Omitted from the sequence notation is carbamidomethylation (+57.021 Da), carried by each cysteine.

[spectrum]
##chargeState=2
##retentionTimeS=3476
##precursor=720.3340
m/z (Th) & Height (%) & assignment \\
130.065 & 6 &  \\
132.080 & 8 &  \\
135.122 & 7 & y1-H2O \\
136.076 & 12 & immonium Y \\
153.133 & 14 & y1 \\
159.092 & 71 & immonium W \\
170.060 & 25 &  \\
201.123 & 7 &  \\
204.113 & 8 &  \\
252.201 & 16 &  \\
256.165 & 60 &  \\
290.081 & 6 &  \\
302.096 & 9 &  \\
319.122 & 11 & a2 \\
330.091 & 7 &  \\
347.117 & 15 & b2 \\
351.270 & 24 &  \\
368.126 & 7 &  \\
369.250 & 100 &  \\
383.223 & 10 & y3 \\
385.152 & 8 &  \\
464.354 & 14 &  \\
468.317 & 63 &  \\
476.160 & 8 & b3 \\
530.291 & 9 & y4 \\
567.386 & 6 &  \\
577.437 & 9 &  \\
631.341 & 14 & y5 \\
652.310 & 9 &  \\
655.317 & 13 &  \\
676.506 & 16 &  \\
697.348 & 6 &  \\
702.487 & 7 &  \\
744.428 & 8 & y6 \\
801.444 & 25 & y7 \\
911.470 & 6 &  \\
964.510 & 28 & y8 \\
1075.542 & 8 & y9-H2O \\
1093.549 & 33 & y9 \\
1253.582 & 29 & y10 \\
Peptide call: WCEYGLTFTEK(+6) - 99%
Mods: a heavy SILAC label on K11; Formula: C60[13C]6H92N14O20S; Theoretical neutral mass: 1438.6534 Da; Precursor mass error: +0.0 ppm; Share of listed intensity explained: 41%; Cleavages seen: 9 of 10; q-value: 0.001; Protein: Non-selective voltage-gated ion channel VDAC2 (VDAC2, P45880); Organism: Homo sapiens

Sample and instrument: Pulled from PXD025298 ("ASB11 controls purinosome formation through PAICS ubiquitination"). Sample source (organism): Homo sapiens. Protein cleavage by trypsin. Peptides were fragmented with HCD.